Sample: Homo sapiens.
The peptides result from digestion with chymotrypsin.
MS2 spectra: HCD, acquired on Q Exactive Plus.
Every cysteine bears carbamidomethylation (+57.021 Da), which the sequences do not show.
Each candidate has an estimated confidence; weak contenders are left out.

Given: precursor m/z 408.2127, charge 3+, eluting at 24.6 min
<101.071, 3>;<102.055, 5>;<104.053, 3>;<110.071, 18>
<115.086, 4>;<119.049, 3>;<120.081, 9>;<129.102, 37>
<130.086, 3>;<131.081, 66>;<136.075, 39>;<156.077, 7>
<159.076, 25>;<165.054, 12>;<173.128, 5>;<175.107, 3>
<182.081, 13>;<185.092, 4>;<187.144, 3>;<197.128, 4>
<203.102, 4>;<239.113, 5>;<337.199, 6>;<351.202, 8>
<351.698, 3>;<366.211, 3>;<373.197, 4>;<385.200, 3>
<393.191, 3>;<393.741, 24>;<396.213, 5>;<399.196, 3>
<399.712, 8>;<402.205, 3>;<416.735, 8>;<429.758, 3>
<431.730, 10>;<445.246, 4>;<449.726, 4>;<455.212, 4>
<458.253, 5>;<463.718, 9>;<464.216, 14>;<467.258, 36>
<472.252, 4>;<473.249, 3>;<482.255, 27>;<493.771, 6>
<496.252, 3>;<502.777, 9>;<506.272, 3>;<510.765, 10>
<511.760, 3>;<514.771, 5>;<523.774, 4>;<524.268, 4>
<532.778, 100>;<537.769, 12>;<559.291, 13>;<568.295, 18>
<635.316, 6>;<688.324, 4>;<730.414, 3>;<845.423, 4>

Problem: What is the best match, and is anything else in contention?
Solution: SATTAREISRM
P(correct): 0.99

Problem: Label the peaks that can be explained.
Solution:
m/z 102.06: imm. E
m/z 104.05: imm. M
m/z 131.08: a(2)
m/z 159.08: b(2)
m/z 175.11: int(TT-CO)
m/z 185.09: int(TT-H2O)
m/z 203.10: int(TT)
m/z 393.19: y(3)
m/z 396.21: y(6) 2+
m/z 402.21: precursor-H2O 3+
m/z 431.73: y(7) 2+
m/z 473.25: y(8)-H2O 2+
m/z 482.26: y(8) 2+
m/z 506.27: y(4)
m/z 523.77: y(9)-H2O 2+
m/z 524.27: y(9)-NH3 2+
m/z 532.78: y(9) 2+
m/z 559.29: y(10)-H2O 2+
m/z 568.30: y(10) 2+
m/z 635.32: y(5)
m/z 845.42: y(7)-NH3

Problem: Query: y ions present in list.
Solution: y3, y4, y5, y6, y7, y8, y9 and y10.

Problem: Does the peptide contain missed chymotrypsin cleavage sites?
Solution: Zero.

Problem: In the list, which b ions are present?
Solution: b2.

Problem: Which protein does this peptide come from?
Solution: Protein bassoon (BSN, Q9UPA5), residues 2091 to 2101.